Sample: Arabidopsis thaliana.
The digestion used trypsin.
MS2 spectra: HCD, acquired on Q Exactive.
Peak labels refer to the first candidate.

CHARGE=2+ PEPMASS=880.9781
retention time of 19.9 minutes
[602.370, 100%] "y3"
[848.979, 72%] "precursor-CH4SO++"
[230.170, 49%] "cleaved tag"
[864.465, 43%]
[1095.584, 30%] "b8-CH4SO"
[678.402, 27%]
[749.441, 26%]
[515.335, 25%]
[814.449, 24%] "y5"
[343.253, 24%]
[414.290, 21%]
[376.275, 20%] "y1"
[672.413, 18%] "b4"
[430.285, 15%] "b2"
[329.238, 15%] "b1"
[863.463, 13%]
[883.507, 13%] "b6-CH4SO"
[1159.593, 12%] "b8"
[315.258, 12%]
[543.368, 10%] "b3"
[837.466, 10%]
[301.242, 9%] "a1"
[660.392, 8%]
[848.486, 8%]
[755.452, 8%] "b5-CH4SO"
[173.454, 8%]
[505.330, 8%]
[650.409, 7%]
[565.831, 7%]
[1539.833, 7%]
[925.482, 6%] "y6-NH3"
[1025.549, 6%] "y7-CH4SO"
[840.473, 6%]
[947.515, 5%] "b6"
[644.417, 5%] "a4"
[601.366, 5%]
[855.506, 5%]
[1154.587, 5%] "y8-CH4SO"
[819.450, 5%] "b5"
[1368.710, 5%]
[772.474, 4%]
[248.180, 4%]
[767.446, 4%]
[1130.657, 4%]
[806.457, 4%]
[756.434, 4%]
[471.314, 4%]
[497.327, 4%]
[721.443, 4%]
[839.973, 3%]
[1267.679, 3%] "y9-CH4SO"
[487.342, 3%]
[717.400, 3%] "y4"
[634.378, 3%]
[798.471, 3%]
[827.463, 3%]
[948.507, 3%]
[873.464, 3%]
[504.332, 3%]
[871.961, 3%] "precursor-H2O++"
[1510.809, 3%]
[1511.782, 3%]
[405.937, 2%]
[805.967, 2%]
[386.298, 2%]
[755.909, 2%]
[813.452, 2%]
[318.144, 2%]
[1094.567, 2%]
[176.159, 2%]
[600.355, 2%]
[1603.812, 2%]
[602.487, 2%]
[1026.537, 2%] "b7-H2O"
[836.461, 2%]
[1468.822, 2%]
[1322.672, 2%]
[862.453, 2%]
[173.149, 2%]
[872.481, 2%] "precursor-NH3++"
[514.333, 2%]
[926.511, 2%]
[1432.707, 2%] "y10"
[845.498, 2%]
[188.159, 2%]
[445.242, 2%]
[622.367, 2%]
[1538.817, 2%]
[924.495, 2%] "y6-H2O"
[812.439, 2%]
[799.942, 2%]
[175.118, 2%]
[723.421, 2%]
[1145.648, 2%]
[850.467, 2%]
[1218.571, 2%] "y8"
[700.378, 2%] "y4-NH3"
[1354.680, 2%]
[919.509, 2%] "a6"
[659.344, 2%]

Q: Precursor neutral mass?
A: Mass (neutral) 1759.942 Da, computed as (m/z − 1.00728) × 2.

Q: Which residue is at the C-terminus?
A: Lysine (K)

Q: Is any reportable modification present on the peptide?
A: Yes; a TMT 6/10/11-plex tag on the N-terminus, oxidation on M5 and a TMT 6/10/11-plex tag on K11.

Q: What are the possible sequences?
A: (tmt)-VTIEM(ox)QPDPEK(tmt)
Chance of being right: 99%
Other contenders: none found